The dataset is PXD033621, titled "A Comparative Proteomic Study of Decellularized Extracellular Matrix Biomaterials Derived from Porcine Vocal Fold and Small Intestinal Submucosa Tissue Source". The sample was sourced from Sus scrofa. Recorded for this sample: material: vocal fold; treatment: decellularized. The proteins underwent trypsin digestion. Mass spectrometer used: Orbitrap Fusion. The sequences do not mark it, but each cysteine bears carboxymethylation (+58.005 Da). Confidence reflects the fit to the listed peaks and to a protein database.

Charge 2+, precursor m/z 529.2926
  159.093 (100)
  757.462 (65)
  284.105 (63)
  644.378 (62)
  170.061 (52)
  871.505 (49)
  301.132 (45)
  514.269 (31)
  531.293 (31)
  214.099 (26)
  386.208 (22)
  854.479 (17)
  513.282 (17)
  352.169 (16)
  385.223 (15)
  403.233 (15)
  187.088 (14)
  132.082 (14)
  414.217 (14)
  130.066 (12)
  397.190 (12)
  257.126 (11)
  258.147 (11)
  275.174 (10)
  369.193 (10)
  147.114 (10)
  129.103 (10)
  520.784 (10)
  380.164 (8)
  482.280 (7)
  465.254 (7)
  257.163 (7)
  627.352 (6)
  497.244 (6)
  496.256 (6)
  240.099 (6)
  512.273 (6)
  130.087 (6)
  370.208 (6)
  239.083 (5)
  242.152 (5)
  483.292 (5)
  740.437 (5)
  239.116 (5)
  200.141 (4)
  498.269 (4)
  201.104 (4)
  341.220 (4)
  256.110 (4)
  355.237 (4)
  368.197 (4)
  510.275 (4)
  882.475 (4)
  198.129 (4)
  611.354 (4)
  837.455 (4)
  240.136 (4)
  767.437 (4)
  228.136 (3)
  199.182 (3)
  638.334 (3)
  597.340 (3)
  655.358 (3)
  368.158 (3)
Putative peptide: WNLLQQQK
Assignment confidence: almost certain, 99%
Other possibilities: none close
Modifications: none
Precursor error: -0.9 ppm
Intensity explained: 73%
Measured neutral mass: 1056.571 Da
Order not fixed by the main ion series: none
Explained peaks:
129.103  y1-H2O
130.087  y1-NH3
147.114  y1
159.093  Imm-W
200.141  internal-NL-CO
228.136  internal-NL
242.152  internal-LQ
257.126  internal-QQ
257.163  y2-H2O
258.147  y2-NH3
275.174  y2
284.105  b2-NH3
301.132  b2
341.220  internal-NLL
355.237  internal-LLQ
370.208  internal-LQQ
385.223  y3-H2O
386.208  y3-NH3
397.190  b3-NH3
403.233  y3
414.217  b3
498.269  internal-LQQQ
510.275  b4-NH3
513.282  y4-H2O
514.269  y4-NH3
520.784  p-NH3++
531.293  y4
627.352  y5-NH3
638.334  b5-NH3
644.378  y5
655.358  b5
740.437  y6-NH3
757.462  y6
854.479  y7-NH3
871.505  y7